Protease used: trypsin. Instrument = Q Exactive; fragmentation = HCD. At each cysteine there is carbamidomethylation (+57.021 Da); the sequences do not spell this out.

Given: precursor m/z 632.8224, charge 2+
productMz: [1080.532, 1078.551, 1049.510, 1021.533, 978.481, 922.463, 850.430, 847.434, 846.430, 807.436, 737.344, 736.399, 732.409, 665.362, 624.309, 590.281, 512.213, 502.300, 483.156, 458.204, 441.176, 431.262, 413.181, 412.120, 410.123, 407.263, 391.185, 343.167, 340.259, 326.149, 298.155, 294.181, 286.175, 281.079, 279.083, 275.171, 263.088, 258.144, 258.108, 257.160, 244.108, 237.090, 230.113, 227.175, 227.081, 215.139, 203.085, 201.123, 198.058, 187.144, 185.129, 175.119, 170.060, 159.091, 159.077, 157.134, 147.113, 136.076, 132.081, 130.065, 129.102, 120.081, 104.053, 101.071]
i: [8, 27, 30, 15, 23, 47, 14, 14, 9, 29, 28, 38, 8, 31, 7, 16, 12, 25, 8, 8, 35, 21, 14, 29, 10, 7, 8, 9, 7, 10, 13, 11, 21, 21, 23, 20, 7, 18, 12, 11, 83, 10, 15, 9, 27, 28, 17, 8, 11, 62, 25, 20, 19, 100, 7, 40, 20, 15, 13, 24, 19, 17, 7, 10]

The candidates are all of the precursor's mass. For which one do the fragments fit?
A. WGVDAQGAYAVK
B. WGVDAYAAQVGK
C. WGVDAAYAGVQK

Answer: C, WGVDAAYAGVQK.

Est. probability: 0.99
Peak assignments:
159.09 imm(W)
244.11 b2
922.46 y9
736.40 y7
665.36 y6
807.44 y8
1078.55 y11
502.30 y5
431.26 y4
147.11 y1
275.17 y2
129.10 y1-H2O
258.14 y2-NH3
136.08 imm(Y)
1021.53 y10
258.11 int DAA
257.16 y2-H2O
101.07 imm(Q)
458.20 b4
624.31 p-NH3^2+